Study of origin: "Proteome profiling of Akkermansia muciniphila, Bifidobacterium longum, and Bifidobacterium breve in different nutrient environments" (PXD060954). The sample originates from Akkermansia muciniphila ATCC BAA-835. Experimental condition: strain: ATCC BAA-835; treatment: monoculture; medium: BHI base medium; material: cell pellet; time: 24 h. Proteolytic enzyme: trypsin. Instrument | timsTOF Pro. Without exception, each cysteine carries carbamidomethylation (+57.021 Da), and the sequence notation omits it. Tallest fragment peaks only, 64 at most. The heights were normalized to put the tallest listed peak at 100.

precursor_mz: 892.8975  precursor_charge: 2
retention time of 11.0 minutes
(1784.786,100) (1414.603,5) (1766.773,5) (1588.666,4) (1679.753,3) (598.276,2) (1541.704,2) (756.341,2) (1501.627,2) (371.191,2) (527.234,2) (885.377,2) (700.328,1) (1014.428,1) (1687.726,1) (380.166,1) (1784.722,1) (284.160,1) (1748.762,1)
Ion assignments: {"y3": 380.166, "y4": 527.234, "y5": 598.276, "y7": 756.341, "y8": 885.377, "y9": 1014.428, "y13": 1414.603, "y14": 1501.627, "y15": 1588.666, "y16": 1687.726, "b3": 284.160, "b4": 371.191, "b7": 700.328, "b16": 1679.753, "p": 1784.786}
Candidates:
* PVSSPMTAEEGTAFHHS	99%
Calculated monoisotopic mass: 1783.7835 Da
Matched intensity: 93%
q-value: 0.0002
Taxon: Akkermansia muciniphila
Precursor neutral mass: 1783.780 Da
Specificity: one end was not made by the enzyme